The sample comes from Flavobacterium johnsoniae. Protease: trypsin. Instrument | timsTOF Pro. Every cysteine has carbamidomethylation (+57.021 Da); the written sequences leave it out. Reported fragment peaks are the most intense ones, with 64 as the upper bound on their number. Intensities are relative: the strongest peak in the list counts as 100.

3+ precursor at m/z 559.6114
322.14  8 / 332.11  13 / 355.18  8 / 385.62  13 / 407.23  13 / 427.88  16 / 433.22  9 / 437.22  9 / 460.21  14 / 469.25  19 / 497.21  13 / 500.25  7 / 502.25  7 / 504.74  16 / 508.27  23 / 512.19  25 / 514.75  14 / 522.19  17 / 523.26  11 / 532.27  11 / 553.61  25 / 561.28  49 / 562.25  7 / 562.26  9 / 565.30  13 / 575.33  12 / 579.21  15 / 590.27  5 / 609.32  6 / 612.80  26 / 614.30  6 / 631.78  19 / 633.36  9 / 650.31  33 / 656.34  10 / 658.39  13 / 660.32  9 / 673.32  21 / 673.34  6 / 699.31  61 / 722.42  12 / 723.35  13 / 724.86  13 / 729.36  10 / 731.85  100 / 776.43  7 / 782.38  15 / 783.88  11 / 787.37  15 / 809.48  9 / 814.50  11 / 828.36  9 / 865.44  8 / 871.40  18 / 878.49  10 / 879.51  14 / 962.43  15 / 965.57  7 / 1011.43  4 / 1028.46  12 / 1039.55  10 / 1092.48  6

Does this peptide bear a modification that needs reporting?
Negative.

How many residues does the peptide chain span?
Residues: 15.

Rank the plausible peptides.
LTYGTISLEHESNGR
Confidence: confident, 99%

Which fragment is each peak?
y4: 433.22
y5: 562.26
y6: 699.31
y7: 828.36
y9: 1028.46
y9(2+): 514.75
y12(2+): 650.31
y13(2+): 731.85
y14(2+): 782.38
b13(2+): 723.35
y9-NH3: 1011.43
y11-H2O(2+): 612.80
p-H2O(3+): 553.61

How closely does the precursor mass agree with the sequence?
The theoretical value, m/z 559.6128, yields a relative error of -2.5 ppm.

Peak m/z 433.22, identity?
The ion at m/z 433.22 is y4, corresponding to the last 4 residues (SNGR), charge 1+.

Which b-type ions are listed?
b13.

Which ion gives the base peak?
The ion y13(2+) accounts for m/z 731.85: the last 13 residues (YGTISLEHESNGR), charge 2+.